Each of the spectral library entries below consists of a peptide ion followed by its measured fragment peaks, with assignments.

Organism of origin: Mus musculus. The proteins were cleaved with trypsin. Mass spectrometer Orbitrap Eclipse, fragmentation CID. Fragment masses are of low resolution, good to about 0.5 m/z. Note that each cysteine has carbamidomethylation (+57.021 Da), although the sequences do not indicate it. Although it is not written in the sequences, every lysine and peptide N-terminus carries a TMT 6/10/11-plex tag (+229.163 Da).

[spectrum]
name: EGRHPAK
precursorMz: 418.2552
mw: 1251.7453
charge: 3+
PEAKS
230.20; 223
257.76; 276
272.77; 528 (y3 2+)
286.79; 150 (b3 2+)
287.47; 71
300.75; 56
324.92; 101
332.25; 362
333.28; 69
341.13; 195 (y4 2+)
346.68; 114
354.93; 136
359.03; 121
359.88; 69
376.04; 254
377.06; 175
388.66; 54
390.14; 58
397.03; 281
398.47; 504
400.31; 96
402.61; 244
403.20; 67
403.90; 62 (b5 2+)
406.62; 193
409.36; 234
410.41; 98
411.29; 144
412.39; 920 (prec-H2O 3+)
414.12; 60
426.44; 94
437.88; 63
439.39; 62
447.32; 426 (y2)
448.17; 432 (y6 2+)
453.22; 147
474.82; 76
489.03; 57
503.87; 69
505.20; 65
506.23; 81
509.73; 56
510.36; 71
511.75; 62
513.06; 86
513.72; 55
514.39; 59
530.20; 108
538.14; 54
539.27; 134
540.00; 147
540.77; 80
544.30; 418 (y3)
545.28; 138 (y3 isotope)
547.74; 367
548.58; 1000
549.57; 641
550.32; 176
565.17; 87
572.38; 255 (b3)
578.46; 167
579.11; 143
681.45; 60 (y4)
692.17; 64
Assignment confidence: high, 90%

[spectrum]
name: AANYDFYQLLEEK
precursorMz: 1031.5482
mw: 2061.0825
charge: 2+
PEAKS
376.26; 201 (y1)
486.19; 111 (b3)
505.38; 273 (y2)
634.30; 202 (y3)
747.33; 319 (y4)
758.10; 141
764.33; 1000 (b5)
777.31; 145
778.31; 95
841.14; 90
844.75; 100
860.22; 180
892.49; 101
911.33; 218 (b6)
945.35; 91
946.45; 98
953.13; 97
965.53; 113
967.54; 192
978.69; 90
980.01; 184
986.97; 109
988.51; 258 (y6)
991.02; 133
991.99; 114
993.20; 113
995.73; 185
998.10; 111
999.19; 112
1000.21; 383
1004.33; 185
1005.23; 162
1006.11; 94
1008.52; 102
1009.37; 164
1010.00; 250
1010.69; 293
1013.55; 361
1014.40; 205
1016.32; 108
1019.49; 100
1022.52; 321 (prec-H2O 2+)
1074.47; 118 (b7)
1076.47; 111
1151.46; 235 (y7)
1174.87; 106
1202.53; 360 (b8)
1215.40; 97
1285.66; 148
1287.65; 136
1298.64; 799 (y8)
1299.61; 196 (y8 isotope)
1315.48; 280 (b9)
1413.49; 198
1428.64; 188 (b10)
1557.74; 234 (b11)
1576.47; 131
1686.77; 280 (b12)
1690.69; 94 (y11)
1832.77; 107
1903.58; 110
1904.55; 198
1905.55; 105
1907.76; 285
Assignment confidence: very high, 99%

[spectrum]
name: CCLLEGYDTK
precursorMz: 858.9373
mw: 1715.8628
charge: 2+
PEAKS
376.32; 247 (y1)
477.32; 413 (y2)
560.28; 129
629.33; 111
647.18; 133
663.11; 158
670.87; 155
745.31; 140
762.00; 145
772.26; 120
776.41; 274 (b4)
782.86; 133
794.15; 135
797.22; 173
799.06; 242
805.36; 250
810.67; 166
812.44; 306 (y5)
813.50; 205 (y5 isotope)
814.26; 114
814.74; 123
815.60; 309
816.47; 129
817.44; 270
818.67; 115
823.15; 231
826.67; 603
827.68; 231
829.55; 131
831.39; 288
832.12; 260
832.82; 105
833.93; 147
837.21; 1000
838.36; 370
839.03; 145
841.10; 715
842.22; 111
842.84; 126
843.54; 128
844.27; 246
846.82; 188
847.47; 113
848.21; 186
849.98; 567 (prec-H2O 2+)
905.42; 368 (b5)
929.80; 328
941.34; 132 (y6)
945.81; 114
952.83; 176
1010.52; 133
1054.50; 104 (y7)
1092.77; 135
1093.76; 138
1198.16; 461
1240.42; 566 (b8)
1387.44; 134
1388.55; 155
1487.54; 119
1558.68; 140
1559.63; 168
1560.47; 129
1561.58; 132
1562.73; 122
Assignment confidence: very high, 99%